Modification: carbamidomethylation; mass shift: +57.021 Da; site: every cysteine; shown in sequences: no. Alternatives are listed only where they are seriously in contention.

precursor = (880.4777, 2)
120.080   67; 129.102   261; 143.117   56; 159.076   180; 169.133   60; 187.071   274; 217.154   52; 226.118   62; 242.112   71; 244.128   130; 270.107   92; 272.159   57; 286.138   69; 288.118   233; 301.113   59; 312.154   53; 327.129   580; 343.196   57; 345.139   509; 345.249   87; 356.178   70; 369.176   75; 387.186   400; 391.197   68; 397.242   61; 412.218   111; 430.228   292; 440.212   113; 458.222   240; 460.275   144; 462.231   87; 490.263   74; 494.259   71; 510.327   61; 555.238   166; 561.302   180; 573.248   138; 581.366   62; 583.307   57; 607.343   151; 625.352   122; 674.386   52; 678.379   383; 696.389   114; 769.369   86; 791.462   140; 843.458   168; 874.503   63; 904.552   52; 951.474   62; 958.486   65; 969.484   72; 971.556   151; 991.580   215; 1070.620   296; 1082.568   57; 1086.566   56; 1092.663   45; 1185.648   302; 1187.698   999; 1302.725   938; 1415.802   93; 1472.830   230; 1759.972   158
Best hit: DATGIDPVSLIAFDKVV
Reliability: high, 99%
Modified residues: none
Formula: C80H130N18O26
Intensity explained: 74%
Cleavages seen: 13 of 16
Protein: Large ribosomal subunit protein uL4 (rplD, P60725)
Species: Escherichia coli
Observed mass: 1758.941 Da
Peptide ends: one end was not made by the enzyme
Stretches of unproven order: D1-A2, P7-V8
Ions assigned:
217.154 y2
345.249 y3
460.275 y4
607.343 y5
678.379 y6
791.462 y7
904.552 y8
991.580 y9
1187.698 y11
1302.725 y12
1415.802 y13
1472.830 y14
187.071 b2
288.118 b3
345.139 b4
458.222 b5
573.248 b6
769.369 b8
969.484 b10
1082.568 b11
270.107 b3-H2O
327.129 b4-H2O
440.212 b5-H2O
555.238 b6-H2O
951.474 b10-H2O
159.076 a2
430.228 a5
244.128 int(DK)
272.159 int(TGI)
286.138 int(GID)
312.154 int(DPV)
343.196 int(DKV)
387.186 int(TGID)
391.197 int(FDK)
397.242 int(PVSL)
462.231 int(AFDK)
490.263 int(FDKV)
510.327 int(PVSLI)
581.366 int(PVSLIA)
120.080 F immonium

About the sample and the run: Taxonomy: Escherichia coli. Sample details: strain: chi1488 (minicell-producing); material: minicells (cell poles); extract: anti-GFP pull-down of MS2-GFP-bound RNA, on-bead tryptic digest. Digestion enzyme: trypsin. The spectra were recorded on Q Exactive Plus. Fragment m/z values are singly charged equivalents where a charge could be assigned, and as recorded otherwise.